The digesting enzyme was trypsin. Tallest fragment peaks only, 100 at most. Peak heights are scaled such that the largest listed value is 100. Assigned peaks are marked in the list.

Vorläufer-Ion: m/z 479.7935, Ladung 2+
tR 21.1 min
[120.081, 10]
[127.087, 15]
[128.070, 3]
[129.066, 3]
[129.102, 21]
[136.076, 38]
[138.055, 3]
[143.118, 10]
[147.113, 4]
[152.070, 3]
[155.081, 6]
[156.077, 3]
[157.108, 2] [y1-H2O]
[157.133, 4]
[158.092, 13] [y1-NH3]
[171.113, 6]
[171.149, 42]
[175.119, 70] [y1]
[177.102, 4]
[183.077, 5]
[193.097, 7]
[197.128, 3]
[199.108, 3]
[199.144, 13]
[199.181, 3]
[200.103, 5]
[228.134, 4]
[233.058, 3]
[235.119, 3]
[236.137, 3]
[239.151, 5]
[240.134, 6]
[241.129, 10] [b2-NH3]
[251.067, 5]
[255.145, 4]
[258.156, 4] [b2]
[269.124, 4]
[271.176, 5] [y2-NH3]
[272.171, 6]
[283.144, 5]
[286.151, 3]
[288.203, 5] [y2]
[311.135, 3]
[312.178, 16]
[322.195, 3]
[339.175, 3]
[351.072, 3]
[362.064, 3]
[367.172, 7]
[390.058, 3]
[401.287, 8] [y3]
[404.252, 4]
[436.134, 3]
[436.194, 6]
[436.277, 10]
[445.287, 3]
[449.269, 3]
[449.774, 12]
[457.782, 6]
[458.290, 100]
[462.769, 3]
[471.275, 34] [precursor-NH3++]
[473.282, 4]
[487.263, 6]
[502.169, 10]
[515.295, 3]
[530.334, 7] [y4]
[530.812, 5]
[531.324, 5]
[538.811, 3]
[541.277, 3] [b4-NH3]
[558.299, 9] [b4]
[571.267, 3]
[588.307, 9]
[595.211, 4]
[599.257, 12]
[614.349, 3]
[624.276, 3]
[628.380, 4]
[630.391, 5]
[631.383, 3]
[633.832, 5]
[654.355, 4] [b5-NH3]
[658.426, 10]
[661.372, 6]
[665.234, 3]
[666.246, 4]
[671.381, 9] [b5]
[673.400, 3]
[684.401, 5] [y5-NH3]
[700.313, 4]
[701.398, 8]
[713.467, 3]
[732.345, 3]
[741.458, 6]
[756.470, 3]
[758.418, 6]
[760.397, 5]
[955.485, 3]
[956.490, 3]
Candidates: {"TRK[+43.0058]EIIR": "fairly high, 90%"}
Mods: carbamylation on K3; Elemental formula: C40H75N15O12; Share of listed intensity explained: 23%; Cleavages seen: 5 of 6; Taxon: Salpingoeca rosetta; Residues the ladder does not order: T1-R2